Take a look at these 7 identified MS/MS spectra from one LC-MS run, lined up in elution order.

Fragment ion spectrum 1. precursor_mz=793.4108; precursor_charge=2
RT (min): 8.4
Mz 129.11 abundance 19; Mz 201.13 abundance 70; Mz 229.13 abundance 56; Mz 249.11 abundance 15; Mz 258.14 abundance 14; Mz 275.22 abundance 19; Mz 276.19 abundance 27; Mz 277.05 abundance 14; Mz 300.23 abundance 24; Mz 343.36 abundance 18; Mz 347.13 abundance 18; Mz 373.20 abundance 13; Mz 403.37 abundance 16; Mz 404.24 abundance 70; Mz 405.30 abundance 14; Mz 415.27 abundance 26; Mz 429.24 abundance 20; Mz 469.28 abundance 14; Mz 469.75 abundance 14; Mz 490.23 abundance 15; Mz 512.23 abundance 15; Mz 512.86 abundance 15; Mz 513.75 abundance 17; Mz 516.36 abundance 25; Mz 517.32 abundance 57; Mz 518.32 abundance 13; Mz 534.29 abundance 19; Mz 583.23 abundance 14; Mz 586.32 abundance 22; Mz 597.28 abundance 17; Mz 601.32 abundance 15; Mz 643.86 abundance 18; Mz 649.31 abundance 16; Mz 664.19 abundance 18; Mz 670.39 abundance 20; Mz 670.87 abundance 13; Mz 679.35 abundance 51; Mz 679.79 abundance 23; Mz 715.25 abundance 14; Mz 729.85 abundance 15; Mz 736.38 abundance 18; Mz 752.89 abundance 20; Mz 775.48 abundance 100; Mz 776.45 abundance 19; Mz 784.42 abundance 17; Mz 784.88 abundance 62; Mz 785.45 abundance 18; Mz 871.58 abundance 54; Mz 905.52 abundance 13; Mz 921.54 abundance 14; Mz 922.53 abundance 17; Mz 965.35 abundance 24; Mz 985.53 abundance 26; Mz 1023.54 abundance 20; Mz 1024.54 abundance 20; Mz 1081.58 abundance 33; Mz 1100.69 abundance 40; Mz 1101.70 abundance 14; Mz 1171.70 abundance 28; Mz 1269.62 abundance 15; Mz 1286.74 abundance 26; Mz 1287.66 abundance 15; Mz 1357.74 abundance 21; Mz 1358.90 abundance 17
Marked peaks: 275.22 (y2); 403.37 (y3); 516.36 (y4); 871.58 (y7); 985.53 (y8); 1100.69 (y9); 1171.70 (y10); 586.32 (y10++); 1286.74 (y11); 643.86 (y11++); 1357.74 (y12); 679.35 (y12++); 229.13 (b2); 300.23 (b3); 415.27 (b4); 601.32 (b6); 715.25 (b7); 129.11 (y1-H2O); 583.23 (b6-H2O); 201.13 (a2); 784.88 (prec-H2O++); 1101.70 (y9 13C); 1287.66 (y11 13C); 1358.90 (y12 13C)
Call: DLADADNPEELKKK (prob. 99%)
Chemical formula: C67H112N18O26
Theoretical neutral mass: 1584.7995 Da

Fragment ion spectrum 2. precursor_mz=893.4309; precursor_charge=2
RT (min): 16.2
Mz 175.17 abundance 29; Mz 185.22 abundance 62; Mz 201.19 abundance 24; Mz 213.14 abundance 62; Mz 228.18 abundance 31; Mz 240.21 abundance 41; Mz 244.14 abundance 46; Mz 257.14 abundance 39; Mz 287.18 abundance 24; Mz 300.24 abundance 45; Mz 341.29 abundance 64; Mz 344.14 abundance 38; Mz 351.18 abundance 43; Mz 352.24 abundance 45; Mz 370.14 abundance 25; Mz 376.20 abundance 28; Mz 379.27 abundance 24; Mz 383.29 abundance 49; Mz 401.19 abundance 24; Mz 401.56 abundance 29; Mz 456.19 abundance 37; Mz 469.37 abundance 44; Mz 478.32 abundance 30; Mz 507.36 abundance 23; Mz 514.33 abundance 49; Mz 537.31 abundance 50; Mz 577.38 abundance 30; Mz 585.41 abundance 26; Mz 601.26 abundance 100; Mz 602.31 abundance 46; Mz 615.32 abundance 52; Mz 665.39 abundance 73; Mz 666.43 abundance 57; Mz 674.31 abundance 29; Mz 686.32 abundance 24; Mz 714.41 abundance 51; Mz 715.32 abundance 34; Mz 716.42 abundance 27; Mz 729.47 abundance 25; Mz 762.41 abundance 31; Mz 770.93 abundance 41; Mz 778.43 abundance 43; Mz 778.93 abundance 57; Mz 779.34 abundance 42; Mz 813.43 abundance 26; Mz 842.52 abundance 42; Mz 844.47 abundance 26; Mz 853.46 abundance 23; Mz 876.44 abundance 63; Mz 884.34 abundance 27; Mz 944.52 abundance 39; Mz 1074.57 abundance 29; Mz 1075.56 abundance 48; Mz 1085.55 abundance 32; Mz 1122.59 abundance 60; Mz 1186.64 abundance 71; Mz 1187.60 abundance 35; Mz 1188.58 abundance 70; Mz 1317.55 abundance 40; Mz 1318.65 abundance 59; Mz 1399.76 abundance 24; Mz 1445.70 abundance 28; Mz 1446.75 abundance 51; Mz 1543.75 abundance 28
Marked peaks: 351.18 (y3); 514.33 (y4); 601.26 (y5); 714.41 (y6); 842.52 (y7); 1085.55 (y9); 1186.64 (y10); 1317.55 (y11); 1445.70 (y12); 213.14 (b2); 341.29 (b3); 469.37 (b4); 944.52 (b8); 185.22 (a2); 884.34 (prec-H2O++); 602.31 (y5 13C); 1187.60 (y10 13C)
Call: LVQQMTNEQISYGM[Oxidation]K (prob. 99%)
Chemical formula: C75H124N20O26S2
Theoretical neutral mass: 1784.8437 Da

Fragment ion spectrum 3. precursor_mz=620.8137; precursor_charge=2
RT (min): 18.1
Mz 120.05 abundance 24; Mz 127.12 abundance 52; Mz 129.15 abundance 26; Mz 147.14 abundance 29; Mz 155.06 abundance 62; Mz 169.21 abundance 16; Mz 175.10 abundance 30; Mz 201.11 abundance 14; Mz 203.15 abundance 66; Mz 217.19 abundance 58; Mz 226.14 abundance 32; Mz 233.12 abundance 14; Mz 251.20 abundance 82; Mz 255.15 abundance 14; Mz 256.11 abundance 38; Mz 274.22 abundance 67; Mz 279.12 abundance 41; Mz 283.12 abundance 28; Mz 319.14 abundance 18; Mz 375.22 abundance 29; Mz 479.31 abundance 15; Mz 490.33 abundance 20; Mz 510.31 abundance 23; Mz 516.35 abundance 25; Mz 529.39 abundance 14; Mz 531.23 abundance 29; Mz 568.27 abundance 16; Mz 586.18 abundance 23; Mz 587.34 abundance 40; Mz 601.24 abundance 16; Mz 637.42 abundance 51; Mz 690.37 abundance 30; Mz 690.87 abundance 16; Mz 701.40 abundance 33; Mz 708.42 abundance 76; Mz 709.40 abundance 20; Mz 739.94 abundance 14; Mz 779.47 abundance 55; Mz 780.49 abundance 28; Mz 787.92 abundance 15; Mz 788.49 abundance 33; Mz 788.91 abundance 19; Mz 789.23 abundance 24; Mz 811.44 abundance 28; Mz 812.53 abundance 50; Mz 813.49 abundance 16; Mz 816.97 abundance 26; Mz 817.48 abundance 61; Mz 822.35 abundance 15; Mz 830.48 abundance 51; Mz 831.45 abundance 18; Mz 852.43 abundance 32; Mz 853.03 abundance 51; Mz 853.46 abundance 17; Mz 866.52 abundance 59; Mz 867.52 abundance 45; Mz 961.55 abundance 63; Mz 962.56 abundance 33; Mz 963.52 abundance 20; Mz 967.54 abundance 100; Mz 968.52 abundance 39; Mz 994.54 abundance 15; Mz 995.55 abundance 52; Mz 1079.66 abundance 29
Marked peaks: 490.33 (y4); 637.42 (y5); 708.42 (y6); 779.47 (y7); 866.52 (y8); 967.54 (y9); 375.22 (b4); 852.43 (b9); 690.37 (y6-H2O); 147.14 (a2); 175.10 (b2 or y1); 256.11 (b3-H2O or y2-H2O); 274.22 (y2 or b3); 120.05 (imm(F)); 709.40 (y6 13C); 780.49 (y7 13C); 968.52 (y9 13C)
Call: SSVTSAAFTDVR (prob. 99%)
Chemical formula: C52H85N15O20
Theoretical neutral mass: 1239.6095 Da

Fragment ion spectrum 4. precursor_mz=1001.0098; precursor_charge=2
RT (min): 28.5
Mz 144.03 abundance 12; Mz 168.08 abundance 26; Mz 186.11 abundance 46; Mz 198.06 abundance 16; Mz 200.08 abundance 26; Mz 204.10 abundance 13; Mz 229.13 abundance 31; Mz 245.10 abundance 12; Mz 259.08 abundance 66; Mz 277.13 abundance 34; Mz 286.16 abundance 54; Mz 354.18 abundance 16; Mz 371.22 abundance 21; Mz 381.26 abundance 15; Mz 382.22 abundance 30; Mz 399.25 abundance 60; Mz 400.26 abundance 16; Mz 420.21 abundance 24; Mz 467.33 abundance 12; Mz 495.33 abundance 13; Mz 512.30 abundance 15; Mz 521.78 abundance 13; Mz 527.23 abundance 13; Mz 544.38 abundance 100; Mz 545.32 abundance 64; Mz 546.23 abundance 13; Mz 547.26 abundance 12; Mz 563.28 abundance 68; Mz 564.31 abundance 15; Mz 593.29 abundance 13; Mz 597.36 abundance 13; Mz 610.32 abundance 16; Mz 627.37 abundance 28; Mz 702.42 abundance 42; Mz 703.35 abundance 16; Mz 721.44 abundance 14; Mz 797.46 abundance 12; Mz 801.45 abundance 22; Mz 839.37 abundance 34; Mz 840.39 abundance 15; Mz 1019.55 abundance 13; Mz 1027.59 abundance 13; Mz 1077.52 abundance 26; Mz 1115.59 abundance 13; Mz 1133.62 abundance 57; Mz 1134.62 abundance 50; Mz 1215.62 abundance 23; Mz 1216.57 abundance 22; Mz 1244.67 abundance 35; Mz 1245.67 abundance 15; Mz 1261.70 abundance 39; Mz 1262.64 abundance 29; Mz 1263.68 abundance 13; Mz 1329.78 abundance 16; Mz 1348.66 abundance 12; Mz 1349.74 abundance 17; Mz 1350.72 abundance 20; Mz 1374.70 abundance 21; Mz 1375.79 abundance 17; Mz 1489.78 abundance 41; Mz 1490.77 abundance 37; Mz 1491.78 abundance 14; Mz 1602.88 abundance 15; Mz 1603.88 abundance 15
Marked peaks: 544.38 (y6); 702.42 (y8); 801.45 (y9); 1019.55 (y11); 1133.62 (y13); 1261.70 (y14); 1374.70 (y15); 1489.78 (y16); 1602.88 (y17); 229.13 (b2); 286.16 (b3); 399.25 (b4); 512.30 (b5); 627.37 (b6); 200.08 (y2-H2O); 527.23 (y6-NH3); 1115.59 (y13-H2O); 1244.67 (y14-NH3); 381.26 (b4-H2O); 382.22 (b4-NH3); 495.33 (b5-NH3); 610.32 (b6-NH3); 371.22 (a4); 400.26 (b4 13C); 703.35 (y8 13C); 1134.62 (y13 13C); 1245.67 (y14-NH3 13C); 1262.64 (y14 13C); 1375.79 (y15 13C); 1490.77 (y16 13C); 1603.88 (y17 13C)
Call: NNGLIDIQGGSMVGTPGTAAK (prob. 99%)
Chemical formula: C83H141N25O30S
Theoretical neutral mass: 1999.9997 Da

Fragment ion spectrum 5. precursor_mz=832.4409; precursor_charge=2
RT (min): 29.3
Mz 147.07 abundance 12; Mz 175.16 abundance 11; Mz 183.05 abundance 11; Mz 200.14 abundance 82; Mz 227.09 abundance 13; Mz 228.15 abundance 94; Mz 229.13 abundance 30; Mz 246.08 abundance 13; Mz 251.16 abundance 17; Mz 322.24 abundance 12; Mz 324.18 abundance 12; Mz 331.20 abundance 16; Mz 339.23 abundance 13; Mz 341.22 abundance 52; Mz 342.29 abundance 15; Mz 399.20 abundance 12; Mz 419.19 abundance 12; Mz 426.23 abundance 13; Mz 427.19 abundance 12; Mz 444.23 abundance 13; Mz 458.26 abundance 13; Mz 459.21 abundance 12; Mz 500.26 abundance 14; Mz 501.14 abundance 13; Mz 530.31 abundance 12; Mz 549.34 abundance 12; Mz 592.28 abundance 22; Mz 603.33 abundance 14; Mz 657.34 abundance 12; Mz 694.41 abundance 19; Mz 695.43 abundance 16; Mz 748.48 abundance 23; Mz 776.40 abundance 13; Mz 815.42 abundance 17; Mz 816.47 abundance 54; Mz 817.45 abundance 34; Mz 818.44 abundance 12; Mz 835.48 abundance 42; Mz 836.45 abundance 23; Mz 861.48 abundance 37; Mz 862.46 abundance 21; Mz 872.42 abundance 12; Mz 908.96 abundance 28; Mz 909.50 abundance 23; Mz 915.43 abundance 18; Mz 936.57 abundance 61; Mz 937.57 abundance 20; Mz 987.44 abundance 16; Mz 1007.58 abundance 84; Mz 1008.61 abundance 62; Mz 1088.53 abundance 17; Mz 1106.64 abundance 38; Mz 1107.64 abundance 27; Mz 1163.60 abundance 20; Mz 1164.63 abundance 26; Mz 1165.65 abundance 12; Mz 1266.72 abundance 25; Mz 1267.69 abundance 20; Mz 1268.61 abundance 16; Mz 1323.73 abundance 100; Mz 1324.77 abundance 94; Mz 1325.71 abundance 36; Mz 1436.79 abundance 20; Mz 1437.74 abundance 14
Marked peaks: 147.07 (y1); 246.08 (y2); 748.48 (y7); 835.48 (y8); 936.57 (y9); 1007.58 (y10); 1106.64 (y11); 1266.72 (y12); 1323.73 (y13); 1436.79 (y14); 228.15 (b2); 341.22 (b3); 657.34 (b6); 324.18 (b3-NH3); 200.14 (a2); 530.31 (a5 or y5-H2O); 836.45 (y8 13C); 937.57 (y9 13C); 1008.61 (y10 13C); 1107.64 (y11 13C); 1267.69 (y12 13C); 1324.77 (y13 13C); 1437.74 (y14 13C)
Call: NLIGC[Carbamidomethyl]VATSSLNTSVK (prob. 99%)
Chemical formula: C69H122N20O25S
Theoretical neutral mass: 1662.8611 Da

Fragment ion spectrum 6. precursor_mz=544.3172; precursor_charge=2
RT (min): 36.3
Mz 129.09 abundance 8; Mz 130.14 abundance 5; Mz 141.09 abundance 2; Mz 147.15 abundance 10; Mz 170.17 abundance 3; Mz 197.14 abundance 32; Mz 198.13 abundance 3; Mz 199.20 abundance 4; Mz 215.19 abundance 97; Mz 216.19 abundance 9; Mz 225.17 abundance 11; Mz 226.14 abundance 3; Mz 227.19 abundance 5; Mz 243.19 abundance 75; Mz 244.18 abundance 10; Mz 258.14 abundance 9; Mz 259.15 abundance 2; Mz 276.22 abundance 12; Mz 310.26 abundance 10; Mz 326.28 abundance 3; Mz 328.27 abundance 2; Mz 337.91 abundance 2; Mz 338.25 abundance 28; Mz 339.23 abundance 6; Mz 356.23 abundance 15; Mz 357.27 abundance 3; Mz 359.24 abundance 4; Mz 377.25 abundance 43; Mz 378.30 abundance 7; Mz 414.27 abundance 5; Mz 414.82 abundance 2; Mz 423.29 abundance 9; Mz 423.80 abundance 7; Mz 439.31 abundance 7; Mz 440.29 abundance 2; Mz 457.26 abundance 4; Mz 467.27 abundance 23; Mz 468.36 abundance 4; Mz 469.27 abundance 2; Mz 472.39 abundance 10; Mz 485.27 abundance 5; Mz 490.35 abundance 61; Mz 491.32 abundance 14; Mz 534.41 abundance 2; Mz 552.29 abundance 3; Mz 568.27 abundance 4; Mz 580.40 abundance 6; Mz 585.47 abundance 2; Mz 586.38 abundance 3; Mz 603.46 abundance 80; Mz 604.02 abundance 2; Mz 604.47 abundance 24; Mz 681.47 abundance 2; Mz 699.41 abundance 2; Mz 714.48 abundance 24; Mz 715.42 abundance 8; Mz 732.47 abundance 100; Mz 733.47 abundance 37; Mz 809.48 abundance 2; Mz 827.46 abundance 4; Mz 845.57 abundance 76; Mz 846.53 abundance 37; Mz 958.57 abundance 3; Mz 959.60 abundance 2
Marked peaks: 147.15 (y1); 276.22 (y2); 377.25 (y3); 490.35 (y4); 603.46 (y5); 732.47 (y6); 845.57 (y7); 423.29 (y7++); 958.57 (y8); 243.19 (b2); 356.23 (b3); 485.27 (b4); 129.09 (y1-H2O); 258.14 (y2-H2O); 359.24 (y3-H2O); 472.39 (y4-H2O); 585.47 (y5-H2O); 586.38 (y5-NH3); 714.48 (y6-H2O); 827.46 (y7-H2O); 225.17 (b2-H2O); 338.25 (b3-H2O); 467.27 (b4-H2O); 580.40 (b5-H2O); 215.19 (a2); 328.27 (a3); 357.27 (b3 13C); 378.30 (y3 13C); 468.36 (b4-H2O 13C); 491.32 (y4 13C); 733.47 (y6 13C); 846.53 (y7 13C); 959.60 (y8 13C)
Call: ELLEILTEK (prob. 99%)
Chemical formula: C49H86N10O17
Theoretical neutral mass: 1086.6172 Da

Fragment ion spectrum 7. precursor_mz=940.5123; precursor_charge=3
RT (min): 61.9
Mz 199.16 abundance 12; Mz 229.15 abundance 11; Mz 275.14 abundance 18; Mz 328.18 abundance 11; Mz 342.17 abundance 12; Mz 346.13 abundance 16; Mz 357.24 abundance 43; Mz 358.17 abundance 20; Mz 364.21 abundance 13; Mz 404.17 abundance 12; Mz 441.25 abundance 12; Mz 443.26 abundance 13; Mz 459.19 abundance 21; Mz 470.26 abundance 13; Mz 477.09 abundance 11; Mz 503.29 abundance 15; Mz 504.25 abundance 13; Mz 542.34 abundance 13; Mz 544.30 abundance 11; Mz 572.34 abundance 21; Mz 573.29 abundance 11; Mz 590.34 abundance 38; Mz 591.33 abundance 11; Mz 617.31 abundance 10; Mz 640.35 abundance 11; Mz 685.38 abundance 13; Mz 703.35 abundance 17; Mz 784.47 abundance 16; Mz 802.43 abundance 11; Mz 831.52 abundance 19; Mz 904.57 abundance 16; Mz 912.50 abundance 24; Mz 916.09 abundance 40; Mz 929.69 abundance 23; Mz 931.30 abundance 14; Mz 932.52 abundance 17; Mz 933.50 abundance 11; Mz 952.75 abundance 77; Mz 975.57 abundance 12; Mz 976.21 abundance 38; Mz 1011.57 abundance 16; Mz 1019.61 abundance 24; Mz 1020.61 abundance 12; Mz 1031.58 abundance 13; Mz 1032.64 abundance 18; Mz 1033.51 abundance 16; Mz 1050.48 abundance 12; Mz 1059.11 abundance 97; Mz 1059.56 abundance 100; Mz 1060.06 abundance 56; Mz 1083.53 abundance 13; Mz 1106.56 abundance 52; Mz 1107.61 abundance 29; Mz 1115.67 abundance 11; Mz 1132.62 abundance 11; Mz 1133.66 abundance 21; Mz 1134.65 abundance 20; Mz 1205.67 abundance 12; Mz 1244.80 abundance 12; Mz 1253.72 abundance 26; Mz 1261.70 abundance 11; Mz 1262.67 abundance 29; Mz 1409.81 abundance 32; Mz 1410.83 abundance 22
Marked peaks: 275.14 (y3); 404.17 (y4); 503.29 (y5); 831.52 (y8); 932.52 (y9); 1019.61 (y10); 1106.56 (y11); 1205.67 (y12); 1059.11 (y20++); 1115.67 (y21++); 364.21 (b3); 590.34 (b5); 703.35 (b6); 1244.80 (b11); 346.13 (b3-H2O); 459.19 (b4-H2O); 572.34 (b5-H2O); 685.38 (b6-H2O); 591.33 (b5 13C); 933.50 (y9 13C); 1020.61 (y10 13C); 1107.61 (y11 13C)
Call: EFSIIIPPTFVIEQVSSTTQVVEGAK (prob. 99%)
Chemical formula: C129H207N29O41
Theoretical neutral mass: 2818.5004 Da

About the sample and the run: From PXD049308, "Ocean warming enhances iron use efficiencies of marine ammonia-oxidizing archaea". This sample is of Nitrosopumilus maritimus SCM1 origin. The sample: strain: SCM1; material: whole cells; medium: trace metal clean medium with 1 mM ammonia. Protease used: trypsin. Spectra from Orbitrap Fusion. Expect fragment mass errors of up to 0.5 m/z.